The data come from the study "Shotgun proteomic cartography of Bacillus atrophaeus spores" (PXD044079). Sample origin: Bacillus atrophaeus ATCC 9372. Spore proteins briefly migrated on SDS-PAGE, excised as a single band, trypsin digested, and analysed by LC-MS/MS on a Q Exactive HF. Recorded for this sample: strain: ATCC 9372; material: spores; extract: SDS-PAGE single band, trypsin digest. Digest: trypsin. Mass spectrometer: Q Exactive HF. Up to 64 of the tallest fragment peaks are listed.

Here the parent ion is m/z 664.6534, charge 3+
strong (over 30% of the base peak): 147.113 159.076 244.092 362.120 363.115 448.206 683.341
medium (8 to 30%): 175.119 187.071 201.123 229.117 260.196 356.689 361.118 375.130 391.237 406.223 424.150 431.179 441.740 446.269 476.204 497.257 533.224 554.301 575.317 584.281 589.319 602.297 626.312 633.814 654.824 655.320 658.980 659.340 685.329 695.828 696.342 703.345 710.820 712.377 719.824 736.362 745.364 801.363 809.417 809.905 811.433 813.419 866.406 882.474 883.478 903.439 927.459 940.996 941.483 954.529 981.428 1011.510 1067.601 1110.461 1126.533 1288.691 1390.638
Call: DAGMKVTYDEAKEYMLK
ID confidence: confident, 99%
Alternatives: none found
Calculated mass: 1990.9380 Da
Protein match: Oligopeptidase F (BATR1942_03410, A0ABM5LV82)
Protein's organism: Bacillus atrophaeus
Measured neutral mass: 1990.938 Da
What each peak is:
mz,ion
147.11,y1
159.08,a2
187.07,b2
201.12,int(VT)
244.09,b3
260.20,y2
375.13,b4
391.24,y3
406.22,y6 2+
424.15,int(EYM)
441.74,y7 2+
497.26,y8-H2O 2+
554.30,y4
584.28,b6-H2O
602.30,b6
626.31,y16 3+
655.32,b12 2+
658.98,parent-NH3 3+
683.34,y5
685.33,b7-H2O
695.83,y11 2+
703.35,b7
710.82,b13-H2O 2+
719.82,b13 2+
736.36,y12-H2O 2+
745.36,y12 2+
801.36,b14 2+
809.42,y13 2+
811.43,y6
866.41,b8
882.47,y7
883.48,y7 13C
903.44,y15 2+
981.43,b9
1011.51,y8
1110.46,b10
1126.53,y9
1390.64,y11